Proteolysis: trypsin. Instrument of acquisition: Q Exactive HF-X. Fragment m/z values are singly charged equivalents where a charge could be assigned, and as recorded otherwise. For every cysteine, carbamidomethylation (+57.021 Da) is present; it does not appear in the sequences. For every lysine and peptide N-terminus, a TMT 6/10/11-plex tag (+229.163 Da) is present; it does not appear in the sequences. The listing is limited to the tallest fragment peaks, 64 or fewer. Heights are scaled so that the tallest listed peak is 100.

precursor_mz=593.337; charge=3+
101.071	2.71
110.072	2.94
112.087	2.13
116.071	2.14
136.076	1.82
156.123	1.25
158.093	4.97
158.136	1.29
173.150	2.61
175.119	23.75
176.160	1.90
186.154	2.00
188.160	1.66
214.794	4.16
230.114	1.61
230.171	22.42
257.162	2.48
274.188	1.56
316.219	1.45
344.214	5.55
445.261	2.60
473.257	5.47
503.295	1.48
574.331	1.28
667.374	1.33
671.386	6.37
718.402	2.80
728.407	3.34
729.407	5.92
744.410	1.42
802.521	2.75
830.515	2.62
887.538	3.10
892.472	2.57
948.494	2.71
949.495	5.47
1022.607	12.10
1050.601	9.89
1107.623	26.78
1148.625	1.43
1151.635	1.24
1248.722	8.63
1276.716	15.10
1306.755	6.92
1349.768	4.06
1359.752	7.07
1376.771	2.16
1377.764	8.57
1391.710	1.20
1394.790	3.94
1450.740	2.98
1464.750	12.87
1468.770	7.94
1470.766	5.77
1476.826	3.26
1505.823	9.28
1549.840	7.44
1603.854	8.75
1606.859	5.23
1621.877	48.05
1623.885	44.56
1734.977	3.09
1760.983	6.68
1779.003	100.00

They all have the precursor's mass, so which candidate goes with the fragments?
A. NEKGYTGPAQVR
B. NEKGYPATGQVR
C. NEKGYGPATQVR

Answer: C (NEKGYGPATQVR). Matched b and y ions by option: 12 for A, 12 for B and 14 for C.

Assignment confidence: 0.99
Explained peaks:
101.071,Q immonium
112.087,R-NH3 immonium
136.076,Y immonium
158.093,y1-NH3
175.119,y1
230.171,intact tag
257.162,y2-NH3
274.188,y2
316.219,a1
344.214,b1
445.261,a2
473.257,b2
503.295,y4
574.331,y5
671.386,y6
728.407,y7
802.521,a3
830.515,b3
887.538,b4
948.494,y9
1022.607,a5
1050.601,b5
1107.623,b6
1376.771,b9